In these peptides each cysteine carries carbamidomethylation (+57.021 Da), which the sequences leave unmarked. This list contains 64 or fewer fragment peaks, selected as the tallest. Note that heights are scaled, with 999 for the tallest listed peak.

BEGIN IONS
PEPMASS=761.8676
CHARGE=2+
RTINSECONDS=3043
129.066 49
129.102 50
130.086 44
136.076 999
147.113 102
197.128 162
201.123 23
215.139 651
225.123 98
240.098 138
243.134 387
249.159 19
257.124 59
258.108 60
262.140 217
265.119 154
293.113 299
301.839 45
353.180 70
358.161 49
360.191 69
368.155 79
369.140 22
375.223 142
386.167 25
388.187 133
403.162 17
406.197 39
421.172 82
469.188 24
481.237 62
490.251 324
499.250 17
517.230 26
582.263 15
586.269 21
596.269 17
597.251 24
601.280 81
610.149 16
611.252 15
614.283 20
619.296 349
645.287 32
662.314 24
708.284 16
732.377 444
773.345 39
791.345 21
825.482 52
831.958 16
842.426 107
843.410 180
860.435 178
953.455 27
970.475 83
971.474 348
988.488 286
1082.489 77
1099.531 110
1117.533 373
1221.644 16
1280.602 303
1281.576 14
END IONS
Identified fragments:
- 129.102: y1-H2O+
- 130.086: y1-NH3+
- 136.076: Imm-Y
- 147.113: y1+
- 215.139: a2+
- 225.123: b2-H2O+
- 240.098: int. EQ-H2O
- 243.134: b2+
- 257.124: int. QQ
- 258.108: int. EQ
- 262.140: y2+
- 265.119: int. YE-CO
- 293.113: int. YE
- 358.161: int. LED
- 368.155: int. EQQ-H2O
- 375.223: y3+
- 386.167: int. EQQ
- 388.187: b3-H2O+
- 403.162: int. YEQ-H2O
- 406.197: b3+
- 421.172: int. YEQ
- 490.251: y4+
- 499.250: int. EQQL
- 517.230: b4-H2O+
- 601.280: y5-H2O+
- 619.296: y5+
- 645.287: b5-H2O+
- 732.377: y6+
- 773.345: b6-H2O+
- 842.426: y7-H2O+
- 843.410: y7-NH3+
- 860.435: y7+
- 970.475: y8-H2O+
- 971.474: y8-NH3+
- 988.488: y8+
- 1099.531: y9-H2O+
- 1117.533: y9+
- 1280.602: y10+
Match: ELYEQQLEDLDK - near certain, 99%
Theoretical neutral mass: 1521.7199 Da | Precursor error: +0.5 ppm | Source protein: Structural maintenance of chromosomes protein (SMACR_01999, A0A8S8ZS30) | Protein positions: 679-690 | Measured neutral mass: 1521.721 Da | Stretches of unproven order: E1-L2

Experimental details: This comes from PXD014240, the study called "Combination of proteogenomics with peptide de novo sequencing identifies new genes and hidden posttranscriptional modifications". The sample originates from Sordaria macrospora. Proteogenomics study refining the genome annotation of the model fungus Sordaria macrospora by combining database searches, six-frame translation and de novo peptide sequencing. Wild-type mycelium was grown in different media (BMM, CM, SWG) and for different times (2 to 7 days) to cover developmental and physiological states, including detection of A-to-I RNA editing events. The sample: strain: R19027 (wild type); genotype: wild type; genome: PRJNA391581; material: mycelium; time: 7 days; medium: BMM liquid medium; method: trypsin digestion, pH 8. Protease: trypsin.